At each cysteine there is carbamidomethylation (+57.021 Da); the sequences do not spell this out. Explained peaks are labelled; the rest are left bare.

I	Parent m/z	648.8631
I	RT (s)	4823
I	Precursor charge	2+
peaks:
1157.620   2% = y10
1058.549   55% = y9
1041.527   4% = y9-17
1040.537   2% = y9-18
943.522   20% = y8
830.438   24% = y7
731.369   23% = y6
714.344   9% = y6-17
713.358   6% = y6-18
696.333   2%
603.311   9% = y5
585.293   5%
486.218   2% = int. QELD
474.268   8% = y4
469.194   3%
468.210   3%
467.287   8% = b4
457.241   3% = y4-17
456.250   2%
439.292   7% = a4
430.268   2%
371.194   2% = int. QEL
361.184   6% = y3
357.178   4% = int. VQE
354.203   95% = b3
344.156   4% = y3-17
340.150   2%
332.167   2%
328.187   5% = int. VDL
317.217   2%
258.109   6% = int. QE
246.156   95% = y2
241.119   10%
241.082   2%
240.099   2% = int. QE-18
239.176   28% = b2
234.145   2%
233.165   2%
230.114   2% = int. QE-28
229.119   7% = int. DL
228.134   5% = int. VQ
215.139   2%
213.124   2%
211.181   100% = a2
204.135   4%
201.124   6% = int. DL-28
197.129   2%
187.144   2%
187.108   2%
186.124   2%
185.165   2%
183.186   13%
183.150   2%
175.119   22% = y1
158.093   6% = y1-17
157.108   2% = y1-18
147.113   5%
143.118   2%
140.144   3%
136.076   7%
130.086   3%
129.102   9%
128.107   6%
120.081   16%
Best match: [Delta:H(2)C(2)]-IVDLVQELDAR (confidence 85%); else none of these (confidence 15%)
Precursor mass error: +2.4 ppm

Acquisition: The protease here was trypsin. MS instrument: Q Exactive | fragmentation: HCD.